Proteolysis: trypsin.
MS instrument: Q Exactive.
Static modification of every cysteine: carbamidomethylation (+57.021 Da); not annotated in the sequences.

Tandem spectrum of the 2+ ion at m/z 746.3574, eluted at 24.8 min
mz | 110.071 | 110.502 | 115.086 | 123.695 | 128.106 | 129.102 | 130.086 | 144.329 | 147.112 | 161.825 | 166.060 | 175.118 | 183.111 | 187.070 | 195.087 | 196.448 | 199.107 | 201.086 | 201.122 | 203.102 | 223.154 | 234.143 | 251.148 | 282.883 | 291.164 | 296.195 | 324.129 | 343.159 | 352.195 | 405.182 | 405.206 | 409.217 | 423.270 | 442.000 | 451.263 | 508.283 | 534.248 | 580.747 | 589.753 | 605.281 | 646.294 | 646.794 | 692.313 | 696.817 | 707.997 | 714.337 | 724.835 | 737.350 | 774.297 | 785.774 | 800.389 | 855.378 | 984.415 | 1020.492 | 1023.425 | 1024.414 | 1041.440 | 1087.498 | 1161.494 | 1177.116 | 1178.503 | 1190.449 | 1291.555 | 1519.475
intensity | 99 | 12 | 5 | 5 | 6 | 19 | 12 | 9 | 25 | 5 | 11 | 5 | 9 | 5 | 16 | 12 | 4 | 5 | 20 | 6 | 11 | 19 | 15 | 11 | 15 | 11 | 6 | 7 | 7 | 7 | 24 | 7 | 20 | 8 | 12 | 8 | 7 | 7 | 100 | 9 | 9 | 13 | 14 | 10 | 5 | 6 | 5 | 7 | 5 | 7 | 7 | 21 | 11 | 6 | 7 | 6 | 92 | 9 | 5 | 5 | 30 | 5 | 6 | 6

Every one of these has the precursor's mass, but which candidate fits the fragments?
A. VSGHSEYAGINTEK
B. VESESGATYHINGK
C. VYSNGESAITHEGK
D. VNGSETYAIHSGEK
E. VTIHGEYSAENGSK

VTIHGEYSAENGSK, choice E.

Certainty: very strong
Ions assigned: 110.071 [imm H] | 129.102 [y1-H2O] | 130.086 [y1-NH3] | 147.112 [y1] | 183.111 [b2-H2O] | 187.070 [int. GE] | 195.087 [int. HG] | 201.086 [int. AE] | 201.122 [b2] | 223.154 [int. IH-CO] | 234.143 [y2] | 251.148 [int. IH] | 291.164 [y3] | 296.195 [b3-H2O] | 324.129 [int. HGE] | 352.195 [int. TIH] | 405.206 [y4] | 409.217 [int. TIHG] | 423.270 [a4] | 451.263 [b4] | 508.283 [b5] | 534.248 [y5] | 580.747 [y11-H2O++] | 589.753 [y11++] | 605.281 [y6] | 646.294 [y12++] | 646.794 [y12++ M+1] | 692.313 [y7] | 696.817 [y13++] | 737.350 [prec-H2O++] | 800.389 [b7] | 855.378 [y8] | 984.415 [y9] | 1023.425 [y10-H2O] | 1024.414 [y10-NH3] | 1041.440 [y10] | 1087.498 [b10] | 1178.503 [y11]